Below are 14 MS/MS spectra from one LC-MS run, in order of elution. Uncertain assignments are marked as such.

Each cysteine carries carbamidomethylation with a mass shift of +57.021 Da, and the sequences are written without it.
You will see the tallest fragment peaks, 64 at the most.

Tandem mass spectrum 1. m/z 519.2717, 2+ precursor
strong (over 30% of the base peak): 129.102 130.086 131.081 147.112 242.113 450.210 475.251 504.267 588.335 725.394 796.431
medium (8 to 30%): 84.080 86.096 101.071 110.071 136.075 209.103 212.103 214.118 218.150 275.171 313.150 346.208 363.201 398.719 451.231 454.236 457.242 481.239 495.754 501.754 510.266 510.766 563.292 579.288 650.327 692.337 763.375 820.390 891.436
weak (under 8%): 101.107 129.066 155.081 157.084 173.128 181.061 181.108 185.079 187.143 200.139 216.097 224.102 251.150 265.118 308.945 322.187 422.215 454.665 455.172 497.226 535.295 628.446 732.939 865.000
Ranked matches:
  (+26.02)-SQAHIEAGAK | fairly high, 85%
Mods: an acetaldehyde adduct on the N-terminus
Annotated peaks:
84.08	K-NH3 immonium
86.10	L/I immonium
101.07	Q immonium
101.11	K immonium
110.07	H immonium
129.07	int. AG
129.10	y(1)-H2O
130.09	y(1)-NH3
147.11	y(1)
181.11	int. AH-CO
200.14	y(2)-H2O
209.10	int. AH
214.12	a(2)
218.15	y(2)
224.10	b(2)-H2O
242.11	b(2)
251.15	int. HI
275.17	y(3)
313.15	b(3)
322.19	int. AHI
346.21	y(4)
363.20	y(7) 2+
398.72	y(8) 2+
422.22	a(4)
450.21	b(4)
451.23	int. AHIE
454.24	y(9)-NH3 2+
457.24	y(5)-H2O
475.25	y(5)
510.27	parent-H2O 2+
535.30	a(5)
563.29	b(5)
588.34	y(6)
692.34	b(6)
725.39	y(7)
763.38	b(7)
796.43	y(8)
820.39	b(8)
891.44	b(9)

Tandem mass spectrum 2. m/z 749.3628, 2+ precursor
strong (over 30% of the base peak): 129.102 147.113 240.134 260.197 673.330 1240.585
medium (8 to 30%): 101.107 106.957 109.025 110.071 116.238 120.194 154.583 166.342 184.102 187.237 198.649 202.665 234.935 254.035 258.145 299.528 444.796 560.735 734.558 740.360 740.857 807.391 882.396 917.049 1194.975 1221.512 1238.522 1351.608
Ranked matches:
  KEYEEKW(+15.99)NDLK | very low, 35%
Annotated peaks:
101.11	a(1)
129.10	y(1)-H2O
147.11	y(1)
240.13	b(2)-H2O
258.15	b(2)
260.20	y(2)
673.33	y(5)-H2O
740.36	parent-H2O 2+
740.86	parent-NH3 2+
807.39	b(6)
1221.51	b(9)-NH3
1238.52	b(9)
1240.59	y(9)
1351.61	b(10)

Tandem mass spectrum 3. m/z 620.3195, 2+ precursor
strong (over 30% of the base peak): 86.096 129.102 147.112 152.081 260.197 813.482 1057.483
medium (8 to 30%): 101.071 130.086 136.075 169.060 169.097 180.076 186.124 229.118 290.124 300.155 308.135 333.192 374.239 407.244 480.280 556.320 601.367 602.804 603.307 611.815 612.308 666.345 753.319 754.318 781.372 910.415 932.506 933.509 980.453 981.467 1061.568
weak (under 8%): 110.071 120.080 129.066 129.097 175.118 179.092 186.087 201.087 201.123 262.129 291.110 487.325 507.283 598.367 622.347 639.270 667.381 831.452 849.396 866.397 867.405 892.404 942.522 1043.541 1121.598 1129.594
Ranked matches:
  (+42.01)-HQTTENLNLK | fairly high, 90%
Mods: acetylation on the N-terminus | Elemental formula: C52H86N16O19
Annotated peaks:
86.10	L/I immonium
101.07	Q immonium
110.07	H immonium
129.10	y(1)-H2O
130.09	y(1)-NH3
147.11	y(1)
152.08	a(1)
180.08	b(1)
260.20	y(2)
290.12	b(2)-H2O
291.11	b(2)-NH3
308.14	b(2)
374.24	y(3)
487.33	y(4)
601.37	y(5)
611.82	parent-NH3 2+
639.27	b(5)
753.32	b(6)
831.45	y(7)
866.40	b(7)
932.51	y(8)
933.51	y(8) iso1
980.45	b(8)
1043.54	y(9)-NH3

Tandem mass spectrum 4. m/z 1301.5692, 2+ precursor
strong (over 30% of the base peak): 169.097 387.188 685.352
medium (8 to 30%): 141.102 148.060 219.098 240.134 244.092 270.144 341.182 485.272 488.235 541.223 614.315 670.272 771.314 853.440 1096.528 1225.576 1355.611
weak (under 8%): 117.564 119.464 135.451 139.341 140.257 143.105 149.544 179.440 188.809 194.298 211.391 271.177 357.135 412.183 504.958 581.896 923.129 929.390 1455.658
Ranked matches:
  KAAAE(+14.02)EAPANEEETSANEEETPAAE | medium, 75%
  KAAAEE(+14.02)APANEEETSANEEETPAAE | very low, 10%
The site of the modification is ambiguous.
Protein's organism: Prevotella intermedia
Annotated peaks, assuming the first:
141.10	int. AP-CO
148.06	y(1)
169.10	int. AP
219.10	y(2)
240.13	int. APA
244.09	int. NE
270.14	int. TPA
271.18	b(3)
341.18	int. TPAA
387.19	y(4)
412.18	int. PANE
485.27	b(5)
488.24	y(5)
541.22	int. PANEE
614.32	b(6)
670.27	int. PANEEE
685.35	b(7)
853.44	b(9)
1096.53	b(11)
1225.58	b(12)
1455.66	b(14)

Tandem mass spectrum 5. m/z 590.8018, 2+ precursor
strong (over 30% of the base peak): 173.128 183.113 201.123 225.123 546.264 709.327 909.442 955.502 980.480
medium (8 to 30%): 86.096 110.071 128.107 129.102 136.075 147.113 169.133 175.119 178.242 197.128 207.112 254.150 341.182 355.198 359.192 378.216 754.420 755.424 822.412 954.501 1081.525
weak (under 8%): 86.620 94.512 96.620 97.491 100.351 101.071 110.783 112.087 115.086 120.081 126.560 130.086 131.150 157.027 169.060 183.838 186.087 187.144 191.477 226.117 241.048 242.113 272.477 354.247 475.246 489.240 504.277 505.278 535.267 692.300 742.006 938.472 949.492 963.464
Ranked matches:
  VTASIYGGE(+14.02)NR | fairly high, 85%
Mods: methylation on E9 | Elemental formula: C50H81N15O18 | Protein's organism: Prevotella intermedia
Annotated peaks:
86.10	L/I immonium
112.09	R-NH3 immonium
136.08	Y immonium
173.13	a(2)
175.12	y(1)
183.11	b(2)-H2O
201.12	b(2)
254.15	b(3)-H2O
341.18	b(4)-H2O
359.19	b(4)
489.24	y(4)
546.26	y(5)
692.30	y(6)-NH3
709.33	y(6)
822.41	y(7)
909.44	y(8)
980.48	y(9)
1081.53	y(10)

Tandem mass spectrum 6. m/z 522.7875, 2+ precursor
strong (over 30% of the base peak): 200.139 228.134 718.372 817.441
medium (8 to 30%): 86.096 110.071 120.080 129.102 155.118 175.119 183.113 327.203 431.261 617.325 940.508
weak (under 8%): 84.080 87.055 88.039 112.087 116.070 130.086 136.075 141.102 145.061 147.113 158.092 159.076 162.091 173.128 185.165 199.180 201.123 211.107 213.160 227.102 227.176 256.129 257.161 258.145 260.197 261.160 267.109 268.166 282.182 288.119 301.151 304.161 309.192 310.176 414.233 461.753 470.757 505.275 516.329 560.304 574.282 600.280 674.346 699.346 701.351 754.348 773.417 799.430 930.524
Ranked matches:
  NLVTGELE(+14.02)R | fairly high, 85%
Mods: methylation on E8 | Elemental formula: C44H77N13O16 | Protein's organism: Prevotella intermedia
Annotated peaks:
86.10	L/I immonium
87.06	a(1)
112.09	R-NH3 immonium
158.09	y(1)-NH3
159.08	int. TG
173.13	int. VT-CO
175.12	y(1)
183.11	int. VT-H2O
185.17	int. LV-CO
200.14	a(2)
201.12	int. VT
211.11	b(2)-NH3
213.16	int. LV
228.13	b(2)
258.15	int. VTG
288.12	int. TGE
301.15	y(2)-NH3
309.19	b(3)-H2O
310.18	b(3)-NH3
327.20	b(3)
414.23	y(3)-NH3
431.26	y(3)
560.30	y(4)
617.33	y(5)
701.35	y(6)-NH3
718.37	y(6)
799.43	y(7)-H2O
817.44	y(7)
930.52	y(8)

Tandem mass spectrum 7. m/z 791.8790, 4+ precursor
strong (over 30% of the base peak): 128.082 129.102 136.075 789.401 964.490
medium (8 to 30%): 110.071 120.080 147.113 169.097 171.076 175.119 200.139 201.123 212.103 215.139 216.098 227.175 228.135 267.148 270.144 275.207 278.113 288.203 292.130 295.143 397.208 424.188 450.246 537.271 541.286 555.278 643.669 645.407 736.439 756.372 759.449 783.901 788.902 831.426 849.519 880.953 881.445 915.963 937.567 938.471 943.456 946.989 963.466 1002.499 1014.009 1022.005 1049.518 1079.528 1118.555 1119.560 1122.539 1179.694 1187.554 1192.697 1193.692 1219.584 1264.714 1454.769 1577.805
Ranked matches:
  VSTNYNIESNDPAEDDHAE(+14.02)TVLYNALKK | very low, 35%
Annotated peaks:
110.07	H immonium
129.10	y(1)-H2O
136.08	Y immonium
147.11	y(1)
169.10	b(2)-H2O
270.14	b(3)-H2O
275.21	y(2)
736.44	y(6)
849.52	y(7)
915.96	y(16) 2+
964.49	y(17) 2+
1022.01	y(18) 2+
1122.54	y(20) 2+
1192.70	y(10)
1193.69	y(10) iso1

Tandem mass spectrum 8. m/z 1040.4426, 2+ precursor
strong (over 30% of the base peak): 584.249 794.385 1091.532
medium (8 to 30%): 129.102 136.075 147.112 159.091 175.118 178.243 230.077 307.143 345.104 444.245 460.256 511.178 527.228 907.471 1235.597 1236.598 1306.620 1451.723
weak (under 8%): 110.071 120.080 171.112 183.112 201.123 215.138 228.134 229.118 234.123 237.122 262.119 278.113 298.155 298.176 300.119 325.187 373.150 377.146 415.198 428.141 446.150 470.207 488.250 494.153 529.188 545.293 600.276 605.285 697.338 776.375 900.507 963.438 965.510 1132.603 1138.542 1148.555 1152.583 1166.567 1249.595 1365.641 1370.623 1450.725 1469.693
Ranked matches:
  NDDTTYGM(+15.99)GW(+15.99)LPLGGYCK | medium, 75%
Annotated peaks:
129.10	y(1)-H2O
136.08	Y immonium
147.11	y(1)
159.09	W immonium
171.11	int. LG
228.13	int. LGG
230.08	b(2)
278.11	int. GGY
307.14	y(2)
325.19	int. PLGG
345.10	b(3)
428.14	b(4)-H2O
446.15	b(4)
470.21	y(3)
488.25	int. PLGGY
527.23	y(4)
529.19	b(5)-H2O
584.25	y(5)
697.34	y(6)
794.39	y(7)
907.47	y(8)
1166.57	y(10)
1249.60	y(11)-CH4SO
1306.62	y(12)-CH4SO
1370.62	y(12)
1469.69	y(13)-CH4SO

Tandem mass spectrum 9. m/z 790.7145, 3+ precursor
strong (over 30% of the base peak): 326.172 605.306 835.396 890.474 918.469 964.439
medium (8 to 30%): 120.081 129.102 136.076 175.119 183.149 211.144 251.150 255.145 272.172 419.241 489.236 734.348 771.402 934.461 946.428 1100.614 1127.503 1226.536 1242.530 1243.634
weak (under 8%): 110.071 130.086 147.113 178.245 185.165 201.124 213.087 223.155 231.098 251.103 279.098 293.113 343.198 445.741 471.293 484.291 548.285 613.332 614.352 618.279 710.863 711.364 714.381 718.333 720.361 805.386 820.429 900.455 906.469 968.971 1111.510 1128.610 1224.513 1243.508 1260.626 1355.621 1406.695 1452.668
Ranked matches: not identified

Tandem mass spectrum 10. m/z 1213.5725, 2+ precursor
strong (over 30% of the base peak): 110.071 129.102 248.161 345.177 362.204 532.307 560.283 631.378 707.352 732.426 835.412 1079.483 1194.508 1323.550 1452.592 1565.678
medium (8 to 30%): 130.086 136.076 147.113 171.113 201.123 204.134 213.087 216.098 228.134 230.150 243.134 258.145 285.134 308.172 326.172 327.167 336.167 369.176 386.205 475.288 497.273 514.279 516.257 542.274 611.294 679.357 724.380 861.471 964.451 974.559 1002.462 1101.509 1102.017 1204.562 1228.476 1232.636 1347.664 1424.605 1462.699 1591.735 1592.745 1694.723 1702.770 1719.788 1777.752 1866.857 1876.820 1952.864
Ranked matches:
  (-18.01)-EIPTHFQEDDEEIETVGINTK | low, 50%
Annotated peaks:
110.07	H immonium
129.10	y(1)-H2O
130.09	y(1)-NH3
147.11	y(1)
171.11	int. GI
201.12	int. TV
216.10	int. NT
228.13	int. IN
230.15	y(2)-H2O
243.13	int. EI
248.16	y(2)
258.15	int. TVG
285.13	int. HF
336.17	int. PTH
345.18	y(3)-NH3
362.20	y(3)
386.21	int. GINT
475.29	y(4)
532.31	y(5)
542.27	b(5)-H2O
560.28	b(5)
611.29	int. PTHFQ
631.38	y(6)
679.36	a(6)
707.35	b(6)
732.43	y(7)
835.41	b(7)
861.47	y(8)
964.45	b(8)
974.56	y(9)
1002.46	y(17) 2+
1079.48	b(9)
1101.51	y(19) 2+
1102.02	y(19) 2+ iso1
1194.51	b(10)
1204.56	parent-H2O 2+
1232.64	y(11)
1323.55	b(11)
1347.66	y(12)
1424.61	a(12)
1452.59	b(12)
1462.70	y(13)
1565.68	b(13)
1591.74	y(14)
1592.75	y(14) iso1
1694.72	b(14)
1702.77	y(15)-NH3
1719.79	y(15)
1777.75	b(15)-H2O
1866.86	y(16)
1876.82	b(16)-H2O

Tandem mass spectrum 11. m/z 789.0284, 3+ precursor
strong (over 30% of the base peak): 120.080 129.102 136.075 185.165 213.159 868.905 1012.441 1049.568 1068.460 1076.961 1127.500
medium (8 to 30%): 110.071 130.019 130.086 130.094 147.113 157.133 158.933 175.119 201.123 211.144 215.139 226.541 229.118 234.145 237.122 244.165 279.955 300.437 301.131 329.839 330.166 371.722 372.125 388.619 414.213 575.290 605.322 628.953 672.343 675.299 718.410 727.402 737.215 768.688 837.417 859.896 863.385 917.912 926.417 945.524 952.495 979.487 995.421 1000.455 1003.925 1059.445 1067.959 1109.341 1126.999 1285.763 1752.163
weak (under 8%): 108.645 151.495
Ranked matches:
  IVEGDDGCLYIYNPLSGLNSK with a calcium ion in place of two protons (+37.947 Da) (unlocalised) | low, 40%
Annotated peaks:
129.10	y(1)-H2O
130.09	y(1)-NH3
136.08	Y immonium
147.11	y(1)
185.17	a(2)
213.16	b(2)
234.15	y(2)
605.32	y(6)
675.30	y(18) 3+
718.41	y(7)
926.42	y(16) 2+
1003.93	y(18)-NH3 2+
1012.44	y(18) 2+
1067.96	y(19)-H2O 2+
1068.46	y(19)-H2O 2+ iso1
1076.96	y(19) 2+

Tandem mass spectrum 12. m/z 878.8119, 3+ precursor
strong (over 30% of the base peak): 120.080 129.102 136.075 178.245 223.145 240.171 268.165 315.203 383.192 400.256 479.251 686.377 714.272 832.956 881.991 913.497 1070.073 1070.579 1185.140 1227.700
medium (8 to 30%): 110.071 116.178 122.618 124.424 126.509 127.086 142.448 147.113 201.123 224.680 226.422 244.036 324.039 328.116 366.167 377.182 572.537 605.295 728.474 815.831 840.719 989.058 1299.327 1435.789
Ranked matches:
  (+26.02)-QLDIYNVVVEAHDAALELSKPGVK | very low, 35%
Annotated peaks:
110.07	H immonium
127.09	a(1)
129.10	y(1)-H2O
136.08	Y immonium
147.11	y(1)
201.12	int. LS
240.17	a(2)
268.17	b(2)
366.17	b(3)-NH3
377.18	int. YNV
383.19	b(3)
400.26	y(4)
479.25	b(4)-NH3
728.47	y(7)
881.99	y(17) 2+
1070.07	y(20) 2+
1070.58	b(9)
1227.70	y(12)
1435.79	y(14)

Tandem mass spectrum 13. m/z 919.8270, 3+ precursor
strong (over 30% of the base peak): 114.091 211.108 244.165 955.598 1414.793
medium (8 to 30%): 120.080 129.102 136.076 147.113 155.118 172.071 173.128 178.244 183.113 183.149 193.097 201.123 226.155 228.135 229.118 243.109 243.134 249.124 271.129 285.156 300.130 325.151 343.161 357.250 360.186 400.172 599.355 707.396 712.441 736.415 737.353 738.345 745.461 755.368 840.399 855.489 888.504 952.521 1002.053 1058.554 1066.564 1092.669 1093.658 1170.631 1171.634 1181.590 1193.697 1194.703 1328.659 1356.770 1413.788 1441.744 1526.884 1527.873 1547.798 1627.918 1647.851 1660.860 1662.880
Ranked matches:
  (+42.01)-VSNQGNLVEFTLGYTHPIFLQLPK | fairly high, 85%
Mods: acetylation on the N-terminus | Elemental formula: C129H197N31O36 | Protein's organism: Prevotella intermedia
Annotated peaks:
114.09	a(1)
120.08	F immonium
129.10	y(1)-H2O
136.08	Y immonium
147.11	y(1)
172.07	int. GN
201.12	a(2)
211.11	b(2)-H2O
226.16	y(2)-H2O
228.14	int. NL
229.12	b(2)
243.11	int. NQ
244.17	y(2)
249.12	int. FT
285.16	int. GNL
300.13	int. NQG
325.15	b(3)-H2O
343.16	b(3)
357.25	y(3)
599.36	int. PIFLQ
707.40	y(12) 2+
712.44	int. PIFLQL
737.35	b(7)-H2O
738.35	b(7)-NH3
745.46	y(6)
755.37	b(7)
952.52	y(16) 2+
955.60	y(8)
1002.05	y(17) 2+
1193.70	y(10)
1356.77	y(11)
1413.79	y(12)
1414.79	y(12) iso1
1526.88	y(13)
1627.92	y(14)

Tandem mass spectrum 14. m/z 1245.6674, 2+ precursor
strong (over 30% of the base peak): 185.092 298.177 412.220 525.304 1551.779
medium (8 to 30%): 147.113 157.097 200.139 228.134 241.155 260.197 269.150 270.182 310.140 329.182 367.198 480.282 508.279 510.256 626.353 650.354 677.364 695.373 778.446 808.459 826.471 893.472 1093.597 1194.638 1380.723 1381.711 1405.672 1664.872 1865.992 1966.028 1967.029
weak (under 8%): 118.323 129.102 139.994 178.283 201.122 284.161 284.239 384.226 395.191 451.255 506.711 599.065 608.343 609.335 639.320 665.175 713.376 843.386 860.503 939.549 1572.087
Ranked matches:
  (+26.02)-SAINITSLLGNWTSLDKNFEIK | fairly high, 90%
Mods: an acetaldehyde adduct on the N-terminus
Annotated peaks:
129.10	y(1)-H2O
147.11	y(1)
157.10	a(2)
185.09	b(2)
200.14	int. IN-CO
201.12	int. SL
228.13	int. IN
260.20	y(2)
270.18	a(3)
298.18	b(3)
329.18	int. NIT
384.23	a(4)
395.19	b(4)-NH3
412.22	b(4)
508.28	b(5)-NH3
525.30	b(5)
608.34	b(6)-H2O
609.34	b(6)-NH3
626.35	b(6)
650.35	y(5)
695.37	b(7)-H2O
713.38	b(7)
778.45	y(6)
808.46	b(8)-H2O
826.47	b(8)
893.47	y(7)
939.55	b(9)
1093.60	y(9)
1194.64	y(10)
1380.72	y(11)
1551.78	y(13)
1664.87	y(14)
1966.03	y(17)
1967.03	y(17) iso1

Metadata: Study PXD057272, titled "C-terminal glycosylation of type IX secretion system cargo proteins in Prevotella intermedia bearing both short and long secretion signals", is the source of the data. The sample derives from Prevotella intermedia ATCC 25611 = DSM 20706. Sample details: strain: ATCC 25611; medium: brain-heart infusion and tryptic soy broth with hemin, vitamin K and cysteine; time: 24 h growth. Protease used: trypsin. The peptides were measured on Orbitrap Fusion Lumos.